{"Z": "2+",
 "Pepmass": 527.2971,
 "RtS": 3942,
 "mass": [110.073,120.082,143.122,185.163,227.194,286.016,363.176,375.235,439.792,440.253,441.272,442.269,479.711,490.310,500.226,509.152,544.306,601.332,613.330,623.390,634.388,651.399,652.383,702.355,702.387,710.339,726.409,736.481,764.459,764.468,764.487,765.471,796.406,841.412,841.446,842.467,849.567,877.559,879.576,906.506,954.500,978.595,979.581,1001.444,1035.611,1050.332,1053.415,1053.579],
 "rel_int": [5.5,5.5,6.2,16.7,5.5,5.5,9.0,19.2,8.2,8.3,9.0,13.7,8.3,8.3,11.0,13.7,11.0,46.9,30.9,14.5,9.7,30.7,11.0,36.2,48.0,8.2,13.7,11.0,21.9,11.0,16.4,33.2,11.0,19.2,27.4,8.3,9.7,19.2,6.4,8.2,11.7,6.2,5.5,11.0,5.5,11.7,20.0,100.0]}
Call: VIDIIHGMR, 90%
Modified residues: none
Cleavages seen: 4 of 8
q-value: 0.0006
From protein: Translationally controlled tumor-associated (D915_011226, A0A2H1BU68)
Protein's organism: Fasciola hepatica
Measured neutral mass: 1052.580 Da
Order not fixed by the main ion series: V1-I2, I5-H6, G7-R9
Identified fragments: 110.073 [imm(H)], 185.163 [a2], 363.176 [y3], 441.272 [b4], 613.330 [y5], 726.409 [y6], 841.446 [y7]

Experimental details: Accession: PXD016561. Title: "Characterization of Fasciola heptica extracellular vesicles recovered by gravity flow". Taxonomy: Fasciola hepatica. Peptides were produced with trypsin as the protease.